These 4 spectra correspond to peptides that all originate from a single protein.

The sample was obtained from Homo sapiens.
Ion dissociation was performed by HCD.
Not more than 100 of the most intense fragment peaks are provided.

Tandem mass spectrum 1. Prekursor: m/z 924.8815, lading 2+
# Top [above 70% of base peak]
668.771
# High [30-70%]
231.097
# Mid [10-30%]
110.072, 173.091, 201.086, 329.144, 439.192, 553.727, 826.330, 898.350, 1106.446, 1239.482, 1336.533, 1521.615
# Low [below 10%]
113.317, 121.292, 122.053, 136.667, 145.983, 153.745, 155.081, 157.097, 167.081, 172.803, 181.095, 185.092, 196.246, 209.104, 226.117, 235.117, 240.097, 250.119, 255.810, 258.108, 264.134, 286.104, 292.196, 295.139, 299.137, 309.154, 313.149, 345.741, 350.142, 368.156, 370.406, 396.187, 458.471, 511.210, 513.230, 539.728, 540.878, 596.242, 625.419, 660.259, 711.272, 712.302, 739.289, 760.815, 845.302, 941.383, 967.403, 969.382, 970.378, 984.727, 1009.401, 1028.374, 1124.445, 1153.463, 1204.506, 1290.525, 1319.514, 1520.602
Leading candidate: AEQPSPPNSDSGQDAHPD (0.99)
Matched peaks:
- y13++, 668.771
- y2+, 231.097
- y13+, 1336.533
- b2+, 201.086
- b3+, 329.144
- a2+, 173.091
- y12+, 1239.482
- y4+, 439.192
- y8+, 826.330
- imm H, 110.072
- y15++, 760.815
- y13-NH3++, 660.259
- y13-NH3+, 1319.514
- int. EQ, 258.108
- int. AH, 209.104
- int. PPN, 309.154
- int. PS-H2O, 167.081
- y3+, 368.156
- int. QPS, 313.149
- int. QPS-H2O, 295.139
- int. QP, 226.117
- int. PPNSD, 511.210
- int. SPPN, 396.187
- int. PS, 185.092
- b5+, 513.230
- int. PS-CO, 157.097
- int. EQ-H2O, 240.097
- int. HP, 235.117
- y3-H2O+, 350.142

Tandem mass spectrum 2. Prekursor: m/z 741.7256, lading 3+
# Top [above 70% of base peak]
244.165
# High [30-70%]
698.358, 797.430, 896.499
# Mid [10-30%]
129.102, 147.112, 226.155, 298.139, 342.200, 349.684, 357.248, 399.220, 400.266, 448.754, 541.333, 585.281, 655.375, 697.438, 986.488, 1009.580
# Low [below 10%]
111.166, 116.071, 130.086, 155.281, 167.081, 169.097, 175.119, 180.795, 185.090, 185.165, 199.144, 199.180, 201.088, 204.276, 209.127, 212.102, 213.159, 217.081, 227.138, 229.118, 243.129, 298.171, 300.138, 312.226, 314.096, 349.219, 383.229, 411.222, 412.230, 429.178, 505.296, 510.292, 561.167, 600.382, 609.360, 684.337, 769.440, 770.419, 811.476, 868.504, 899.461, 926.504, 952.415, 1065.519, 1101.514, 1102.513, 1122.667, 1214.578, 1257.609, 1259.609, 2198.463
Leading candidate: RMPAEIVVLLDSEDNPSLPK (0.99)
Matched peaks:
- y2+, 244.165
- b7+, 797.430
- b6+, 698.358
- b8+, 896.499
- b5+, 585.281
- b7++, 399.220
- y5+, 541.333
- y2-H2O+, 226.155
- b9+, 1009.580
- y1-H2O+, 129.102
- y1+, 147.112
- int. PAE, 298.139
- b8++, 448.754
- y9+, 986.488
- y3+, 357.248
- int. EIV, 342.200
- y6+, 655.375
- b6++, 349.684
- y1-NH3+, 130.086
- int. PAEIVV, 609.360
- b9++, 505.296
- int. PAEIV, 510.292
- y11+, 1214.578
- a8+, 868.504
- int. PAEI, 411.222
- a7+, 769.440
- int. PS-H2O, 167.081
- int. MPAE, 429.178
- y10+ isotope, 1102.513
- int. PA, 169.097
- int. IV, 213.159
- int. MPA, 300.138
- int. LD, 229.118
- y10+, 1101.514
- b10+, 1122.667
- int. SE, 217.081
- int. VV, 199.144
- y2-NH3+, 227.138
- int. AE, 201.088
- int. IV-CO, 185.165
- int. IVV, 312.226
- int. PS, 185.090
- int. NP, 212.102

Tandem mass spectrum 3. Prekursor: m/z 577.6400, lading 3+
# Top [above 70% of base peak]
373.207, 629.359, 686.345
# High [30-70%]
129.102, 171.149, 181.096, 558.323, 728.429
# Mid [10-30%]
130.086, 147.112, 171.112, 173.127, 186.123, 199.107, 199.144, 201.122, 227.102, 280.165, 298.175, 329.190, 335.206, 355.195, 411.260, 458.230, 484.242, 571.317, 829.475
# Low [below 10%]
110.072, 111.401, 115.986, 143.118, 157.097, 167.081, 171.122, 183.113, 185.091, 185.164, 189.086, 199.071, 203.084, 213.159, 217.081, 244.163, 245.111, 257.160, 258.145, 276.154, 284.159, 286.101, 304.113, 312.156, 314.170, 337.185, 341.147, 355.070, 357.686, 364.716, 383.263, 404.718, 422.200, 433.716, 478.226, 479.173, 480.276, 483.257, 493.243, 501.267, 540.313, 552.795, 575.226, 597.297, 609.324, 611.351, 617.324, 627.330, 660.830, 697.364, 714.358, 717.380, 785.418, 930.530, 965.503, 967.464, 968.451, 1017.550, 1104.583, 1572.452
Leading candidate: PTVLSESSTTVAGKPEK (0.99)
Matched peaks:
- y3+, 373.207
- y6+, 629.359
- b2-H2O+, 181.096
- y7+, 728.429
- y5+, 558.323
- y1-H2O+, 129.102
- b2+, 199.107
- a2+, 171.112
- b3-H2O+, 280.165
- int. TV, 201.122
- int. PE, 227.102
- int. TV-CO, 173.127
- b3+, 298.175
- int. GK, 186.123
- b4+, 411.260
- y1+, 147.112
- y8+, 829.475
- y3-H2O+, 355.195
- y1-NH3+, 130.086
- y11+, 1104.583
- int. SE, 217.081
- int. AGK, 257.160
- int. VL, 213.159
- int. VL-CO, 185.164
- b7+, 714.358
- int. SE-H2O, 199.071
- b6-H2O+, 609.324
- y9+, 930.530
- b5-H2O+, 480.276
- y10+, 1017.550
- y2-H2O+, 258.145
- y6-H2O+, 611.351
- y7++, 364.716
- b6+, 627.330
- y13++, 660.830
- a4+, 383.263
- y12++, 617.324
- int. SES-H2O, 286.101
- y14++, 717.380
- int. SES, 304.113
- y11++, 552.795
- y5-H2O+, 540.313
- y2+, 276.154
- int. TV-H2O, 183.113
- int. ST, 189.086

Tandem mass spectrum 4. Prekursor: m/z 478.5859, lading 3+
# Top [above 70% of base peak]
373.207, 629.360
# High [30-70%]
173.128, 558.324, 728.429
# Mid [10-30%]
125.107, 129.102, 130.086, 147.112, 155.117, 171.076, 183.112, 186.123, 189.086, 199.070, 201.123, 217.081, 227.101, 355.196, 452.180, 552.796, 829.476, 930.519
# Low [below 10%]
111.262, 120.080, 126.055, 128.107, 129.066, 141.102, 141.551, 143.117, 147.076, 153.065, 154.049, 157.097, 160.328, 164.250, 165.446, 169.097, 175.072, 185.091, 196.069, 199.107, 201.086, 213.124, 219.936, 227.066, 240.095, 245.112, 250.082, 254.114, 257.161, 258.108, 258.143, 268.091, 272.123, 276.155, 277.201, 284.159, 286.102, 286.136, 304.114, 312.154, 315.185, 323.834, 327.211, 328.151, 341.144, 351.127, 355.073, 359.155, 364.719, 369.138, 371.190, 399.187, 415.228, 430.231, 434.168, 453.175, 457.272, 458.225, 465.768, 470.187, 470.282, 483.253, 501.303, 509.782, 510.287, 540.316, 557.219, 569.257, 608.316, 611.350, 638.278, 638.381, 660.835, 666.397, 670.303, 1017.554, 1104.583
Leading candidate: LSESSTTVAGKPEK (0.99)
Matched peaks:
- y6+, 629.360
- y3+, 373.207
- a2+, 173.128
- y5+, 558.324
- y7+, 728.429
- b2+, 201.123
- int. SE, 217.081
- y8+, 829.476
- y1-H2O+, 129.102
- int. PE, 227.101
- y1+, 147.112
- int. ST, 189.086
- int. GK, 186.123
- y3-H2O+, 355.196
- int. SE-H2O, 199.070
- int. ST-H2O, 171.076
- y11++, 552.796
- y9+, 930.519
- y1-NH3+, 130.086
- b2-H2O+, 183.112
- int. AGK, 257.161
- y11+, 1104.583
- int. SES-H2O, 286.102
- int. SES, 304.114
- y13++, 660.835
- y4+, 501.303
- b3-H2O+, 312.154
- y5-H2O+, 540.316
- y10+, 1017.554
- y6-H2O+, 611.350
- y12-H2O++, 608.316
- y6++, 315.185
- y9++, 465.768
- int. PE-CO, 199.107
- y7++, 364.719
- b4-H2O+, 399.187
- y2+, 276.155
- int. AG, 129.066
- int. SS, 175.072
- y2-H2O+, 258.143
- int. SS-CO, 147.076

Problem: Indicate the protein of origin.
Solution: Spindlin interactor and repressor of chromatin-binding protein (SPINDOC, Q9BUA3).

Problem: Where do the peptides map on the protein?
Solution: AEQPSPPNSDSGQDAHPD (144-161), RMPAEIVVLLDSEDNPSLPK (170-189), PTVLSESSTTVAGKPEK (361-377), LSESSTTVAGKPEK (364-377).

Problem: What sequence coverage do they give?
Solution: Residues covered: 55; residues in the protein: 381; coverage: 14%.